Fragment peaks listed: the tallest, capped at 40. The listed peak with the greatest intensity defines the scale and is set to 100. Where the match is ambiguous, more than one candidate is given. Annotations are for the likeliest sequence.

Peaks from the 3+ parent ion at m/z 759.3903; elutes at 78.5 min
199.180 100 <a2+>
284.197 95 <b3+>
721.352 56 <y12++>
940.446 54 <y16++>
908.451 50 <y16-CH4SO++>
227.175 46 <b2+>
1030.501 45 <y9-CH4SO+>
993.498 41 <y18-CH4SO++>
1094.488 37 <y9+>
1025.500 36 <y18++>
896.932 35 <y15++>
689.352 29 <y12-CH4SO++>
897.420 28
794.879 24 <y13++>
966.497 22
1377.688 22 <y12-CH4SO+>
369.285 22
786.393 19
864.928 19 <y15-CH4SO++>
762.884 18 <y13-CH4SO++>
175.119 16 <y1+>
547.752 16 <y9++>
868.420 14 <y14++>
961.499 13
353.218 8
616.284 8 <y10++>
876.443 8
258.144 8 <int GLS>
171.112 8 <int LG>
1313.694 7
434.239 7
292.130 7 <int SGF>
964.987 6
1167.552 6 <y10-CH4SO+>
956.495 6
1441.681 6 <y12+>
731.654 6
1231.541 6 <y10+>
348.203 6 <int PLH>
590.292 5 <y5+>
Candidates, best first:
1. LLGLSGFFPLHPM[+15.9949]M[+15.9949]ITNAER | 99%
Modified residues: oxidation on M13 and oxidation on M14 | Calculated mass: 2275.1493 Da | Matched intensity: 84% | Cleavages seen: 11 of 19 | Protein match: Small ribosomal subunit protein bS16m (Mrps16, Q9CPX7) | Location: 90-109 | Species: Mus musculus | Order taken from the database: P9-L10, P12-I15, T16-E19

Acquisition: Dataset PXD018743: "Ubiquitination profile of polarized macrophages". The origin of the sample is Mus musculus. Recorded for this sample: material: macrophages; treatment: vehicle (PBS); extract: K-ε-GG ubiquitin remnant peptide enrichment. Proteins were cut into peptides with trypsin. Fragmentation: HCD; instrument: Q Exactive.